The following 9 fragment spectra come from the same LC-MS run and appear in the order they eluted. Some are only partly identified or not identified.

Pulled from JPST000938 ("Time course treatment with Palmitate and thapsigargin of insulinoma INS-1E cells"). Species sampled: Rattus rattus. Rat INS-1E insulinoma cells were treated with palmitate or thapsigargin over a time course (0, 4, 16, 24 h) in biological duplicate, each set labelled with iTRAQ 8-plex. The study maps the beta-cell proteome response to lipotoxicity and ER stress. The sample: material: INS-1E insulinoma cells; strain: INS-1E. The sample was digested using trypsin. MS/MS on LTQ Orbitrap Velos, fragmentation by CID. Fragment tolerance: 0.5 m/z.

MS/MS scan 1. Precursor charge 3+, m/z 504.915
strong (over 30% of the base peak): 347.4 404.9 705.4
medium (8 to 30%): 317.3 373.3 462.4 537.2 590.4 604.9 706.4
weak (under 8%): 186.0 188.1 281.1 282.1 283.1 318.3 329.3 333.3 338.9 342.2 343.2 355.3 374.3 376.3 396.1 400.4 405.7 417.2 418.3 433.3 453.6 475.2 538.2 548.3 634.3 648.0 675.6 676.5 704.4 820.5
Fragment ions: 537.2 is y4; 347.4 is y5++ +R; 404.9 is y6++ +D; 462.4 is y7++ +D; 548.3 is y9++ +GD; 418.3 is b1 +[+304.2054]-I; 590.4 is b3 +GD; 705.4 is b4 +D; 820.5 is b5 +D; 538.2 is y4 M+1; 706.4 is b4 M+1
Peptide: [+304.2054]-IGDDDRGSW[+31.9898]R
Match confidence: probable, 85%
Other candidates: other - outside chance, 15%

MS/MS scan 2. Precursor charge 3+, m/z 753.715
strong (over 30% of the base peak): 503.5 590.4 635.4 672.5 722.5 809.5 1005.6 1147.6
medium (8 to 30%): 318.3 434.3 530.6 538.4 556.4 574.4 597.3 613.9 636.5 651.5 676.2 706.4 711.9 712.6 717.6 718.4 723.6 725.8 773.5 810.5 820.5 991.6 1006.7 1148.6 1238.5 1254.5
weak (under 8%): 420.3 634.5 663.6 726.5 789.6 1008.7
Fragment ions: no assignments
Peptide: unassigned

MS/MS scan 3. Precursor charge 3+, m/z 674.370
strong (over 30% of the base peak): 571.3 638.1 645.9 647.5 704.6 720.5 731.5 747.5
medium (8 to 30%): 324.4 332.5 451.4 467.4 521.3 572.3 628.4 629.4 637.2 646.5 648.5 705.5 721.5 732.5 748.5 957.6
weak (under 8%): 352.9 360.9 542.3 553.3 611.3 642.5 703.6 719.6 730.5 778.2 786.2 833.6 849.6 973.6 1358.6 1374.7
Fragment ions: 451.4 is y1 +K[+304.2054]; 647.5 is y3 +PV; 324.4 is y3++; 704.6 is y4 +G; 352.9 is y4++; 833.6 is y5 +E; 645.9 is y9++; 521.3 is b2 +[+304.2054]-SE; 731.5 is b4 +PI; 973.6 is b6 +P[+15.9949]E; 1374.7 is b10; 786.2 is b12++ +PV; 703.6 is a4; 637.2 is y9-H2O++ or y9-NH3++; 648.5 is y3 M+1; 705.5 is y4 M+1; 732.5 is b4 M+1
Peptide: [+304.2054]-SEPIP[+15.9949]ETNEGPVK[+304.2054]
Match confidence: uncertain, 40%
Other candidates: [+304.2054]-SEP[+15.9949]IPETNEGPVK[+304.2054] - outside chance, 30%; other - outside chance, 30%

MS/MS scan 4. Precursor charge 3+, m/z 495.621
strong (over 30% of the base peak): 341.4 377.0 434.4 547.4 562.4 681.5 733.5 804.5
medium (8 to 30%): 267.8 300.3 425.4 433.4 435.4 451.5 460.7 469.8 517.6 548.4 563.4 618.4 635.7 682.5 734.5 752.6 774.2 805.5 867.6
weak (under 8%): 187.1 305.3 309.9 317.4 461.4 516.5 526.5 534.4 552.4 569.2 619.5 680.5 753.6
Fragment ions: 451.5 is y1 +K[+304.2054]; 534.4 is y2 +T[-18.0106]; 267.8 is y2++; 681.5 is y3 +F; 341.4 is y3++; 752.6 is y4 +A; 377.0 is y4++; 867.6 is y5 +D; 469.8 is y6++ +A; 526.5 is y7++ +I; 547.4 is b2 +[+304.2054]-EI; 618.4 is b3 +A; 309.9 is b3++; 733.5 is b4 +D; 804.5 is b5 +A; 433.4 is y1-H2O; 516.5 is y2-H2O; 425.4 is y5-H2O++; 434.4 is y5++ or b1; 548.4 is b2 M+1; 619.5 is b3 M+1; 682.5 is y3 M+1; 734.5 is b4 M+1; 753.6 is y4 M+1; 805.5 is b5 M+1
Peptide: [+304.2054]-EIADAFT[-18.0106]K[+304.2054]
Match confidence: probable, 90%

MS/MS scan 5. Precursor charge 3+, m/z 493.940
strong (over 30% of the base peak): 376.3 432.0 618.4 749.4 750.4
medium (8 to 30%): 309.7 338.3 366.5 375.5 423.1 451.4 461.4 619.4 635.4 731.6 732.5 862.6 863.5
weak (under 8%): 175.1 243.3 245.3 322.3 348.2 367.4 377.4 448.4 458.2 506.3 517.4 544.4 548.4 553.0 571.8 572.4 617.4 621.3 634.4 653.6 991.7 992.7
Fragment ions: 175.1 is y1 +R; 338.3 is y2 +Y; 451.4 is y3 +L; 634.4 is y5 +S[-18.0106]N; 749.4 is y6 +D; 375.5 is y6++; 862.6 is y7 +L; 432.0 is y7++; 991.7 is y8 +E; 553.0 is y9++ +L; 376.3 is b1 +[+304.2054]-A; 618.4 is b3 +LE; 731.6 is b4 +L; 653.6 is b9++; 548.4 is y4-NH3; 617.4 is y5-NH3; 506.3 is b7-H2O++; 461.4 is a2; 366.5 is b4++ or y6-H2O++; 377.4 is b1 M+1; 619.4 is b3 M+1
Peptide: [+304.2054]-ALELDS[-18.0106]NLYR
Match confidence: favoured, 65%
Other candidates: [+304.2054]-ALELD[-18.0106]SNLYR - outside chance, 25%

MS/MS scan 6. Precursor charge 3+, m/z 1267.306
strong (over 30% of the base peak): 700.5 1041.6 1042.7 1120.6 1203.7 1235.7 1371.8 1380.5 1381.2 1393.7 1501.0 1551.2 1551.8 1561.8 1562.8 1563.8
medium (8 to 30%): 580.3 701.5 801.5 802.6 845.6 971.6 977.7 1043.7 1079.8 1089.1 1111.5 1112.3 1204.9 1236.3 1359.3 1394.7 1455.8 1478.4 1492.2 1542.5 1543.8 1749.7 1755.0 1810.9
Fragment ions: 845.6 is y7; 971.6 is y25+++; 801.5 is b14++; 1089.1 is b19++; 977.7 is y16-H2O++
Peptide: [+304.2054]-AGGLGLNLQSADTVIIFDSDWNPHQDLQAQDR isolated at M+1
Match confidence: uncertain, 55%
Other candidates: [+304.2054]-NNANTTPRQVSGYSAYSALTTADTPLAFSHSPR - outside chance, 10%; other - outside chance, 35%

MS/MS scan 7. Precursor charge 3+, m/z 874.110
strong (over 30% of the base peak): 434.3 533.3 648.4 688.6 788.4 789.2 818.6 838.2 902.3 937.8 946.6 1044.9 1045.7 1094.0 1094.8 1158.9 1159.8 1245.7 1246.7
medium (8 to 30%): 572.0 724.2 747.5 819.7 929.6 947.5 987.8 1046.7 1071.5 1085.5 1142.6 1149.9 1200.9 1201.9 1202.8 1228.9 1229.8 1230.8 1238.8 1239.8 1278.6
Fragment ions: 648.4 is y6; 747.5 is y7 +V; 818.6 is y8 +A; 946.6 is y9 +Q; 1245.7 is y12 +AEV; 1044.9 is y19++; 1094.0 is y20++ +V; 434.3 is b1 +[+304.2054]-E; 533.3 is b2 +V; 688.6 is b9++; 724.2 is b10++ +A; 788.4 is b11++ +E; 838.2 is b12++ +V; 902.3 is b13++ +Q; 937.8 is b14++ +A; 929.6 is y9-NH3; 819.7 is y8 M+1; 947.5 is y9 M+1; 1246.7 is y12 M+1
Peptide: [+304.2054]-EVPGRAW[+31.9898]QDAEVQAVASVESR
Match confidence: outside chance, 35%
Other candidates: other - favoured, 65%

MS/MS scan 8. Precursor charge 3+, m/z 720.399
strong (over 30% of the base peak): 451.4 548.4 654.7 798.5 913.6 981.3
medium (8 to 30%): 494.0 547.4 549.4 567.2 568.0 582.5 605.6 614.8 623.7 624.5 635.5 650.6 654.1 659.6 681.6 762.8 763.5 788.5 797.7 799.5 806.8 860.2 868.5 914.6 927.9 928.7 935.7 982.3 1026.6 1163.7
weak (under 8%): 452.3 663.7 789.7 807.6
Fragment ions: no assignments
Peptide: no peptide assigned

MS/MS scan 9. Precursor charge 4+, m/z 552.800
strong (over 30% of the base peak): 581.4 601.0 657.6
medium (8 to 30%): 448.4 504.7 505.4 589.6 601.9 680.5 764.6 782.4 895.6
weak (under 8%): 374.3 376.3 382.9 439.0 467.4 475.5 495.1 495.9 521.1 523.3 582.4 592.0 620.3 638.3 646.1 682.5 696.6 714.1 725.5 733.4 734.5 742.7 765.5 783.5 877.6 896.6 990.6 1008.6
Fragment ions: 601.0 is y7++; 657.6 is y8++ +I; 714.1 is y9++ +I; 742.7 is y10++ +G; 376.3 is b1 +[+304.2054]-A; 523.3 is b2 +F; 638.3 is b3 +D; 725.5 is b4 +S; 782.4 is b5 +G; 895.6 is b6 +I; 448.4 is b6++; 1008.6 is b7 +I; 504.7 is b7++; 620.3 is b3-H2O; 877.6 is b6-H2O; 783.5 is b5 M+1; 896.6 is b6 M+1
Peptide: [+304.2054]-AFDSGIIPM[+31.9898]EFVNK[+304.2054]
Match confidence: favoured, 80%
Other candidates: other - outside chance, 20%